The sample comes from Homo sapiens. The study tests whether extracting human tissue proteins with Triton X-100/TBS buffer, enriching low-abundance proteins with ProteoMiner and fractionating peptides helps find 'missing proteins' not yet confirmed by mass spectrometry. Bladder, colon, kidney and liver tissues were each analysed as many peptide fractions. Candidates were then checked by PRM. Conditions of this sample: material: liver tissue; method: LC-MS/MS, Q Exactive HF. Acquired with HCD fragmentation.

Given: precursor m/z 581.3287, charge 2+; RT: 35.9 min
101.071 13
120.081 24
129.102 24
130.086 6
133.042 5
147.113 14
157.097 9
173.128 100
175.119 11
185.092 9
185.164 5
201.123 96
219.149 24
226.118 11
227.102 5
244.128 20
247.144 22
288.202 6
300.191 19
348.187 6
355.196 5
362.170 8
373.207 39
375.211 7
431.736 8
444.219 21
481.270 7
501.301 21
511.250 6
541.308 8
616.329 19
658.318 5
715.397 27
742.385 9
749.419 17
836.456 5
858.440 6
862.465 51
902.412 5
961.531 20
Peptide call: SLVFVDKPEK - 0.99
PTMs: none
Formula: C54H88N12O16
Precursor mass error: -1.1 ppm
Explained intensity: 77%
Cleavages seen: 7 of 9
Protein match: Long-chain-fatty-acid--CoA ligase 1 (ACSL1, P33121)
Location: 196-205
Taxon: Homo sapiens
Order taken from the database: S1-L2, P8-E9
Annotation: 147.113 [y1], 373.207 [y3], 501.301 [y4], 616.329 [y5], 715.397 [y6], 862.465 [y7], 431.736 [y7(2+)], 961.531 [y8], 481.270 [y8(2+)], 201.123 [b2], 300.191 [b3], 129.102 [y1-H2O], 130.086 [y1-NH3], 355.196 [y3-H2O], 173.128 [a2], 219.149 [int(VF-CO)], 227.102 [int(PE)], 244.128 [int(DK)], 247.144 [int(VF)], 362.170 [int(FVD)], 120.081 [immonium F]